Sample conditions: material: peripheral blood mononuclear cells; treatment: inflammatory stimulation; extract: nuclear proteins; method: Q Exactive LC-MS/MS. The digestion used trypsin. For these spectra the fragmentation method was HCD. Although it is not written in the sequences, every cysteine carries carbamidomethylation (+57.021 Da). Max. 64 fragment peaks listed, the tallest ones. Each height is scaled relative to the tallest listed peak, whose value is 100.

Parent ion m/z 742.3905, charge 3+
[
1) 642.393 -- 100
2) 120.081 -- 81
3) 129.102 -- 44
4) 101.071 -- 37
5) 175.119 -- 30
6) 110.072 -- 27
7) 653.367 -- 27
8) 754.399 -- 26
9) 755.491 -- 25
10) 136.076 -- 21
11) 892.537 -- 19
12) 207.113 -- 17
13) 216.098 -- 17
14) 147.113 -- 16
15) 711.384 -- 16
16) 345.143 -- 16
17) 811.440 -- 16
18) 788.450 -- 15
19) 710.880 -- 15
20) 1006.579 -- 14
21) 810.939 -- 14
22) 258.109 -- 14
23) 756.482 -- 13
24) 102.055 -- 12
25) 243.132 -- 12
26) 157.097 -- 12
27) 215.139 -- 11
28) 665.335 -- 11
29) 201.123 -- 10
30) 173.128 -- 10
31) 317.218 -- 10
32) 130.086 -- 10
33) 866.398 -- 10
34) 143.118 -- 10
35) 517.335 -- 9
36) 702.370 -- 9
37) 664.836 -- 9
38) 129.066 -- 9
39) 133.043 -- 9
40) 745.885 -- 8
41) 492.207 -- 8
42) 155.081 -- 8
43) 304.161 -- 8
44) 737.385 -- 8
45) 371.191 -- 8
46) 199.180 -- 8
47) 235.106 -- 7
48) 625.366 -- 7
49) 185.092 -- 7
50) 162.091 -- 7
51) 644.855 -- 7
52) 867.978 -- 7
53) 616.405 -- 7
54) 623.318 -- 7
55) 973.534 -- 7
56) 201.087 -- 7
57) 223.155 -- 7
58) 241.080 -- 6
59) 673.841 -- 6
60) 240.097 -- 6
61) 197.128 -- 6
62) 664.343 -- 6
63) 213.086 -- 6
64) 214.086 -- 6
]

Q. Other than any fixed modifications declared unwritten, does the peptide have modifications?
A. Reportable modification: yes; deamidation on N8.

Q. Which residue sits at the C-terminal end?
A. R (arginine).

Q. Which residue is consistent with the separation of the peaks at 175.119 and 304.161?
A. That is a gap of 129.042, so it matches glutamate (E) (residue mass 129.043).

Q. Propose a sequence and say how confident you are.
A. FSQELLSN[+0.9840]GELNHLPLKER
How sure: 99%

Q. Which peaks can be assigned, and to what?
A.
175.119  y1
304.161  y2
642.393  y5
892.537  y7
1006.579  y8
653.367  y11^2
710.880  y12^2
754.399  y13^2
810.939  y14^2
235.106  b2
492.207  b4
625.366  y5-NH3
644.855  y11-NH3^2
702.370  y12-NH3^2
745.885  y13-NH3^2
207.113  a2
173.128  internal LS-CO
201.123  internal LS
215.139  internal EL-CO
216.098  internal SQ
240.097  internal QE-H2O
243.132  internal EL
258.109  internal QE
345.143  internal SQE
371.191  internal QEL
101.071  immonium Q
102.055  immonium E
110.072  immonium H
120.081  immonium F
711.384  y12^2 isotope
811.440  y14^2 isotope

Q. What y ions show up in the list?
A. y1, y2, y5, y7, y8, y11, y12, y13 and y14.

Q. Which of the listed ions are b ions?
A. b2 and b4.

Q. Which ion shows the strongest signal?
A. You are looking at y5 at m/z 642.393, which corresponds to the last 5 residues (PLKER), charge 1+.